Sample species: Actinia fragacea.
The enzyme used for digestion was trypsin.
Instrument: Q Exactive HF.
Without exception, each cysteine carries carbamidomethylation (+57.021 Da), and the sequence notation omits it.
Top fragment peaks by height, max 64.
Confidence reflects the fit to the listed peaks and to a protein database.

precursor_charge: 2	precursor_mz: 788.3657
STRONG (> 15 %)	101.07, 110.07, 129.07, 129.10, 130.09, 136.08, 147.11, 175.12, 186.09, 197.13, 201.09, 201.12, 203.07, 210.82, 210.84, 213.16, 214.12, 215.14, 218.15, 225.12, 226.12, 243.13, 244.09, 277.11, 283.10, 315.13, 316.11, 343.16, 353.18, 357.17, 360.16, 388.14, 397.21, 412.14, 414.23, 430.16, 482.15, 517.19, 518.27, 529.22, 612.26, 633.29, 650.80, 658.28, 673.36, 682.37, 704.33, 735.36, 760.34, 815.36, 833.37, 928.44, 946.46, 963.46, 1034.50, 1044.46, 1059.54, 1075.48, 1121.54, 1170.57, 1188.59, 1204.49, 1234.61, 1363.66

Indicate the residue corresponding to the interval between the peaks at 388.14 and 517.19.
With a residue mass of 129.04, glutamate (E) matches the gap of 129.05.

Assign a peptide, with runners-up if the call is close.
SDGQELIEADHYAK, 99%

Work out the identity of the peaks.
101.07 is Imm-Q, 110.07 is Imm-H, 129.10 is y1-H2O, 130.09 is y1-NH3, 136.08 is Imm-Y, 147.11 is y1, 201.12 is y2-NH3, 203.07 is b2, 218.15 is y2, 315.13 is internal GQE, 388.14 is b4, 430.16 is internal DGQE, 517.19 is b5, 518.27 is y4, 612.26 is b6-H2O, 633.29 is y5, 704.33 is y6, 815.36 is y7-H2O, 833.37 is y7, 928.44 is y8-H2O, 946.46 is y8, 1059.54 is y9, 1170.57 is y10-H2O, 1188.59 is y10

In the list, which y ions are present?
y1, y2, y4, y5, y6, y7, y8, y9 and y10.

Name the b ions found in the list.
b2, b4 and b5.